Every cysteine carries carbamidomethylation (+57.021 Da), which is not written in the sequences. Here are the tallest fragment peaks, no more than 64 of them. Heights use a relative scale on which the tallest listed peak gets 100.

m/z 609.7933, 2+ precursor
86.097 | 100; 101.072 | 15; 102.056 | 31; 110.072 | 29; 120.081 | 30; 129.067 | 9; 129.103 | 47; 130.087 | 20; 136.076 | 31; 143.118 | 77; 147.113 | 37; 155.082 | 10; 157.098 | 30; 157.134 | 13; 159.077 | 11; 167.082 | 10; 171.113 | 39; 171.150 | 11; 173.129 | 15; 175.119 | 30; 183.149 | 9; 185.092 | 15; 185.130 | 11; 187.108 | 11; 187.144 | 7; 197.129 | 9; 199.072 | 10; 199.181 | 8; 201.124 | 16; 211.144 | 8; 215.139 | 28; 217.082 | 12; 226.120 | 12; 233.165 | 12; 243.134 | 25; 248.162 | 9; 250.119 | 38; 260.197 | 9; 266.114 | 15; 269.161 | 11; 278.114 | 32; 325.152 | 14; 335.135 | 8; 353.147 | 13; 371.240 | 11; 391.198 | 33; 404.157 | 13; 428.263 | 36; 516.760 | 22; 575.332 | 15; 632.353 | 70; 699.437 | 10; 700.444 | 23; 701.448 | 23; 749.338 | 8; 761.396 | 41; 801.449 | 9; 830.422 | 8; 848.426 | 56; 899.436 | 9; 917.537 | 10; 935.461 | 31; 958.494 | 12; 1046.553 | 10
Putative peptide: EGPSSEGFGPVR, 99%
Elemental formula: C52H79N15O19; Theoretical neutral mass: 1217.5677 Da; Intensity explained: 30%; Bonds covered: 9 of 11; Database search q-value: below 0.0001; Species: Danio rerio; Measured neutral mass: 1217.572 Da; Order taken from the database: E1-G2, P10-V11
Interpreted peaks: a1 = 102.056, imm. F = 120.081, a2 = 159.077, y1 = 175.119, b3-H2O = 266.114, b4-H2O = 353.147, y3 = 371.240, y4 = 428.263, y10^2 = 516.760, y5 = 575.332, y6 = 632.353, y7 = 761.396, y8-H2O = 830.422, y8 = 848.426, y9 = 935.461

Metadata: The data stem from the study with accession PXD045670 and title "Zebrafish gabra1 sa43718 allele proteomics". Sample source (organism): Danio rerio. Digestion: trypsin. Acquired on Q Exactive.